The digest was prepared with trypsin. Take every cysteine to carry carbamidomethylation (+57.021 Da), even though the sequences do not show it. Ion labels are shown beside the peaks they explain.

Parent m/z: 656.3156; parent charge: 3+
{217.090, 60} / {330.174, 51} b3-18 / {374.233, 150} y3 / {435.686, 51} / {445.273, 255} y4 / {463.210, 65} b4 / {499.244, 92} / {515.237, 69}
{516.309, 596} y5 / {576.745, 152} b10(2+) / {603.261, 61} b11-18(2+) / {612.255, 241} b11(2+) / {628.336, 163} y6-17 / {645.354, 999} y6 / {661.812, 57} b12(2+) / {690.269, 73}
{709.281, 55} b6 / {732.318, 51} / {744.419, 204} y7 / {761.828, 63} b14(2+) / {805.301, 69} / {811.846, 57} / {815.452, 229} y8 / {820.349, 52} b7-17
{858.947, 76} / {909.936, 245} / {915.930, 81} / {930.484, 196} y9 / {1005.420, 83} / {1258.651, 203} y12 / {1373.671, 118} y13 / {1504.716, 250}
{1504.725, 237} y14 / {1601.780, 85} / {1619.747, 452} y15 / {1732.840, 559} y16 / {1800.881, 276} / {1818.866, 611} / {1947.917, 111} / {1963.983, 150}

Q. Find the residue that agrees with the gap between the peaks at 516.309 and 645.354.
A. The observed gap, 129.045, agrees with the residue mass of glutamate (E), 129.043.

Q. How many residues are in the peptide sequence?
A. The peptide has 18 residues.

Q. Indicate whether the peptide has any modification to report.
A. No, none to report.

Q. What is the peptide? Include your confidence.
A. FSLDMDKEADAVEAAVQK, 0.99

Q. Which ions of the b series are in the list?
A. b4, b6, b10, b11, b12 and b14.